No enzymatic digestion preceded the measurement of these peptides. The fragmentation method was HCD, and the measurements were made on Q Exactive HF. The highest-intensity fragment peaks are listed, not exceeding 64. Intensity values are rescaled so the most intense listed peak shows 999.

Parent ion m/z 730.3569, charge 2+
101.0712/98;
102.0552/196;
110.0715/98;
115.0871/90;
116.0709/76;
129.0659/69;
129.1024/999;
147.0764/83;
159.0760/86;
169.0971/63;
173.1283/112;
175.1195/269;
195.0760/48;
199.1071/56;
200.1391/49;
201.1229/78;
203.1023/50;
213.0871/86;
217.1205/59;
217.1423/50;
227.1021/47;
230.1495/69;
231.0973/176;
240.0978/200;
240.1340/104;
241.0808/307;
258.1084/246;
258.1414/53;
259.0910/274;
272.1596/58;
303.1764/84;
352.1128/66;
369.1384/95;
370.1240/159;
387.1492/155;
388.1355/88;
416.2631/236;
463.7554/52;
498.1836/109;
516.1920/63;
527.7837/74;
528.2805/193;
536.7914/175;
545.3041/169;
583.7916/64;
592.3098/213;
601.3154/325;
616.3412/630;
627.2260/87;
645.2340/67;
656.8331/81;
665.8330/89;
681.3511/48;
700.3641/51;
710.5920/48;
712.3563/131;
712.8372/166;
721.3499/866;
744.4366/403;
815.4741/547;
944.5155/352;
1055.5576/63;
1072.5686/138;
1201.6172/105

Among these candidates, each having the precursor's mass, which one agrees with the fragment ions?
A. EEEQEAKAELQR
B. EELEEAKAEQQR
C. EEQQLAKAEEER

The answer is A. Counting the matched b and y ions gives 17 for A, 6 for B and 6 for C.

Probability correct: 0.99
Ion assignments:
y1	175.12
y2	303.18
y3	416.26
y4	545.30
y5	616.34
y6	744.44
y7	815.47
y8	944.52
y9	1072.57
y9++	536.79
y10	1201.62
y10++	601.32
y11++	665.83
b2	259.09
b3	388.14
b4	516.19
b5	645.23
y4-NH3	528.28
y8-H2O++	463.76
y9-NH3	1055.56
y9-H2O++	527.78
y10-H2O++	592.31
y11-H2O++	656.83
b2-H2O	241.08
b3-H2O	370.12
b4-H2O	498.18
b5-H2O	627.23
a1	102.06
a2	231.10
p-H2O++	721.35
internal AK	200.14
internal EQ-H2O	240.10
internal EQ	258.11
internal EEQ-H2O	369.14
internal EEQ	387.15
imm(Q)	101.07